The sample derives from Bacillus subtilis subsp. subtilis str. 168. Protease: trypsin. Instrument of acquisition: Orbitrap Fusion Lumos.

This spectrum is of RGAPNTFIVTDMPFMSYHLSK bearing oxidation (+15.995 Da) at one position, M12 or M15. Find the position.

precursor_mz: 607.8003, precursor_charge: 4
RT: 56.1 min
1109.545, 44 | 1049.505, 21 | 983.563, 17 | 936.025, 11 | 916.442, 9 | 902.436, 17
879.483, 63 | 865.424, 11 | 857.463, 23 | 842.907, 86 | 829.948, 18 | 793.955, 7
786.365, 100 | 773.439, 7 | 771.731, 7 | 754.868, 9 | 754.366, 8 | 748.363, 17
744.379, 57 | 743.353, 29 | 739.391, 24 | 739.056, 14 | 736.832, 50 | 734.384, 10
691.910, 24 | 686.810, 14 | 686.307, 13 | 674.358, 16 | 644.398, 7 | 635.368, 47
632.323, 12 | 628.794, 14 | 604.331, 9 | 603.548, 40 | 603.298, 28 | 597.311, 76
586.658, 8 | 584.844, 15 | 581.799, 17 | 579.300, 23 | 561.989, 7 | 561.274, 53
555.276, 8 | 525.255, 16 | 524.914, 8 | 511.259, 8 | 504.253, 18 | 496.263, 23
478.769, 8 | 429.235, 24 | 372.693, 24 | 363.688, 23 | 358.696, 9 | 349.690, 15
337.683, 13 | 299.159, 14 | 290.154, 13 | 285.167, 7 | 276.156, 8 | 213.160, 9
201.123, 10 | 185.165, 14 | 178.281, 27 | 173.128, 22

A modification at M12 accounts for y9++ at 555.276, y7 at 865.424 and y9 at 1109.545, whereas one at M15 does not. The residue carrying it is M12: RGAPNTFIVTDM[Oxidation]PFMSYHLSK.

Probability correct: 0.99
Peak labels:
173.13	int VT-CO
185.17	int IV-CO
201.12	int VT
213.16	int IV
285.17	b3
290.15	b6-H2O++
299.16	b6++
363.69	b7-H2O++
372.69	b7++
429.24	b8++
478.77	b9++
496.26	b5
555.28	y9++
579.30	b6-H2O
597.31	b6
603.30	prec-H2O++++
603.55	prec-NH3++++
628.79	y10++
686.31	y11++
686.81	y11++ iso1
734.38	y6
736.83	y12++
744.38	b7
754.37	y13-CH4SO++
754.87	y13-CH4SO++ iso1
786.37	y13++
842.91	y14++
857.46	b8
865.42	y7
916.44	y15++
1109.55	y9